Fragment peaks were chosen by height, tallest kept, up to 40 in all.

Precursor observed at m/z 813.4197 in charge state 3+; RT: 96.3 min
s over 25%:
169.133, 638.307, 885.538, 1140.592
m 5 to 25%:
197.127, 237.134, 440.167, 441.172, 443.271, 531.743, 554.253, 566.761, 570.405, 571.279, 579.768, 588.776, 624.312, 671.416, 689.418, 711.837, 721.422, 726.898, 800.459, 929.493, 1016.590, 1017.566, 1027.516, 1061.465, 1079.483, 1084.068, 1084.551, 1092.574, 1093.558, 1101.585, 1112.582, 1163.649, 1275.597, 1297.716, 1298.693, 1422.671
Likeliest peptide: VHTPHGSFDTPVFMPVGTLATVK (confidence 0.90)
Chemical formula: C112H172N28O31S
Theoretical neutral mass: 2437.2464 Da
Bonds covered: 7 of 22
Protein's organism: Bacillus atrophaeus
Measured neutral mass: 2437.237 Da
Order taken from the database: V1-H2, T3-T10, P15-V16, G17-K23
Ions assigned:
- 689.418: y7
- 885.538: y9
- 443.271: y9^2
- 1016.590: y10
- 1163.649: y11
- 237.134: b2
- 1079.483: b10
- 588.776: b11^2
- 1275.597: b12
- 638.307: b12^2
- 1422.671: b13
- 711.837: b13^2
- 671.416: y7-H2O
- 1092.574: y21-H2O^2
- 1061.465: b10-H2O
- 579.768: b11-H2O^2
- 169.133: int. PV-CO
- 197.127: int. PV
Further peaks fit a co-eluting peptide: IADSIREGNALPVTAEEGINVIR (3+), giving y7 800.459, b10 1027.516, y10 1101.585, b11 1140.592

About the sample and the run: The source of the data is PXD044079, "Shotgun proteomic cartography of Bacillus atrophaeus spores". In terms of species, the sample is from Bacillus atrophaeus ATCC 9372. Recorded for this sample: strain: ATCC 9372; material: spores; extract: SDS-PAGE single band, trypsin digest. Proteolytic enzyme: trypsin. Spectrometer: Q Exactive HF.